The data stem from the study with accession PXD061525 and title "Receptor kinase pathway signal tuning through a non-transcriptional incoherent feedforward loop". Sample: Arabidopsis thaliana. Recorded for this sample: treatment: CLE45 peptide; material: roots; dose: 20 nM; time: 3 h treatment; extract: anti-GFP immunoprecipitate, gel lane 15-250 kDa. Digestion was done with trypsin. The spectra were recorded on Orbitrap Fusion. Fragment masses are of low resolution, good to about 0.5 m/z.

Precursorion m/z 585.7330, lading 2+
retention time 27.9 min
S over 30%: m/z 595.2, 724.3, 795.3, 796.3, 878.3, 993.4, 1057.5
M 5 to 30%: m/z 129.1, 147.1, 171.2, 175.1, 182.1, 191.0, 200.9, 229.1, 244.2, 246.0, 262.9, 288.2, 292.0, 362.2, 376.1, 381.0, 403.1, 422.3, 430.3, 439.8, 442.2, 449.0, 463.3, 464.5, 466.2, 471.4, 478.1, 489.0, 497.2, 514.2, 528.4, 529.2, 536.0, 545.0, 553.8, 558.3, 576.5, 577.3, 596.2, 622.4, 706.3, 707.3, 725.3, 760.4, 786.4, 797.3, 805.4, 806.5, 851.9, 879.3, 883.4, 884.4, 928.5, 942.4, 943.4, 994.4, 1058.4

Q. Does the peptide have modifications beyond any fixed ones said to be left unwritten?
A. Yes, it is modified: oxidation on M3 and carbamidomethylation on C7.

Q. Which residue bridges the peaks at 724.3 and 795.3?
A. Delta = 71.0; match: alanine (A) (residue mass 71.0).

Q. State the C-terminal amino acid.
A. R = arginine.

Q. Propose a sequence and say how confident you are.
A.
1. LDM(+15.99)AEEC(+57.02)MR, probability 99%

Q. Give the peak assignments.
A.
175.1 → y1
229.1 → b2
288.2 → y2-H2O
376.1 → b3
466.2 → y3
529.2 → y8 2+
595.2 → y4
596.2 → y4 isotope
706.3 → y5-H2O
724.3 → y5
725.3 → y5 isotope
795.3 → y6
796.3 → y6 isotope
942.4 → y7
943.4 → y7 isotope
1057.5 → y8
1058.4 → y8 isotope